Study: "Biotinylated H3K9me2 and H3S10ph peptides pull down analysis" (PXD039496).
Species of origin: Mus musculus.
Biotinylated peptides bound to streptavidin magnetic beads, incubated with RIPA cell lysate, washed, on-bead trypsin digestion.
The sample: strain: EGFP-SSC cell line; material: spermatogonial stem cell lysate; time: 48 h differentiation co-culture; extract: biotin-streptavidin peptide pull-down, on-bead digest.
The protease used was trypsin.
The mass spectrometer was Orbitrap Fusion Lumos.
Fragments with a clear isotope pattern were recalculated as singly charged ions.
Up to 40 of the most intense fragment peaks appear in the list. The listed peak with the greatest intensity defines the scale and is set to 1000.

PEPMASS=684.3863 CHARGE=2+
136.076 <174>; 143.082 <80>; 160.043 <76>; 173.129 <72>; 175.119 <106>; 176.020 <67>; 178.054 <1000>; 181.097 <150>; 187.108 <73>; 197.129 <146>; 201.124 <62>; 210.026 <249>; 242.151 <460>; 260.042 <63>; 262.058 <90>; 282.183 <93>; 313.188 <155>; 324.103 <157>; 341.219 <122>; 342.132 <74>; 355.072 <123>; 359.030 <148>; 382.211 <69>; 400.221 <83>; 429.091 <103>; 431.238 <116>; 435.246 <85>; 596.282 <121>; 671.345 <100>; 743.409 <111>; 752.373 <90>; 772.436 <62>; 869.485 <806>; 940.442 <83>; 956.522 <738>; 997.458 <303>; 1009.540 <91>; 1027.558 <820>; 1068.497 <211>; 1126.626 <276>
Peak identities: b2 (143.082); y1 (175.119); b3 (242.151); b4 (341.219); y3 (431.238); y7 2+ (435.246); y6 (772.436); y7 (869.485); y8 (956.522); y9-H2O (1009.540); y9 (1027.558); y10 (1126.626)
Shortlist:
1. AAVVASPLLDQQR (prob. 0.99)
Formula: C59H102N18O19
Theoretical neutral mass: 1366.7569 Da
Intensity explained: 47%
Bonds covered: 8 of 12
Protein: Zinc finger CCCH domain-containing protein 13 (Zc3h13, E9Q784)
Position in protein: 237-249
Species: Mus musculus
Observed mass: 1366.758 Da
Residues the ladder does not order: L8-D10